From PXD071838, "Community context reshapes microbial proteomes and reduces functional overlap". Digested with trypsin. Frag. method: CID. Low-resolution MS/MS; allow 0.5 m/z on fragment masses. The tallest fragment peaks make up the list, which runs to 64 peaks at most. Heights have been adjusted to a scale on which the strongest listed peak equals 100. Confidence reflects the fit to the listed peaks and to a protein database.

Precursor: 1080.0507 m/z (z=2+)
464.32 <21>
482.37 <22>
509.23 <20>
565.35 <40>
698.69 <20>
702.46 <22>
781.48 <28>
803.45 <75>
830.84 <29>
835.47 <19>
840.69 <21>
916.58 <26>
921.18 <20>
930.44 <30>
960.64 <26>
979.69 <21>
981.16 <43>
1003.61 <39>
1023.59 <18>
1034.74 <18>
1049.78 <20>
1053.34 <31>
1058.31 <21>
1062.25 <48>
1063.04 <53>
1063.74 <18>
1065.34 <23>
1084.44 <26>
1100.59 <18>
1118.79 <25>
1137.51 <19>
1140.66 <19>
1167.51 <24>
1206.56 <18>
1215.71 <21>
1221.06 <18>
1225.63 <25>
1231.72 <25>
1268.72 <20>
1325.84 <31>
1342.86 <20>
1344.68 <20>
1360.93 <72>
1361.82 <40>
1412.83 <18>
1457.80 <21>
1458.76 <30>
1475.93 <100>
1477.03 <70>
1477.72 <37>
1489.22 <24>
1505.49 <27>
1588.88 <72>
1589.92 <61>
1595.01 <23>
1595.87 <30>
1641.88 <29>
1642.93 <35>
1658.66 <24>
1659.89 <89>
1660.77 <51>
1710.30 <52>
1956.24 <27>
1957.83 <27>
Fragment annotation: 482.37: b5-H2O | 565.35: y5 | 702.46: y6 | 781.48: b8-H2O | 803.45: y7 | 830.84: y15++ | 916.58: y8 | 930.44: y17++ | 1003.61: y9 | 1100.59: y10-NH3 | 1215.71: a12 | 1225.63: b12-H2O | 1231.72: y11 | 1360.93: y12 | 1361.82: y12 isotope | 1457.80: b14 | 1458.76: y13-NH3 | 1475.93: y13 | 1477.03: y13 isotope | 1588.88: y14 | 1589.92: y14 isotope | 1595.01: b15 | 1641.88: y15-H2O | 1659.89: y15 | 1660.77: y15 isotope
Candidate: SLVTVALDENNSITHDFVGK
Estimated confidence: very high, 99%
Could also be: none close
Calculated mass: 2158.0906 Da
Precursor mass error: -1.7 ppm
Matched intensity: 51%
From protein: Small ribosomal subunit protein uS5 (rpsE, A0A1M5ZT43)
Protein positions: 72-91
Precursor neutral mass: 2158.087 Da
Order not fixed by the main ion series: S1-V3, T4-V5, D16-K20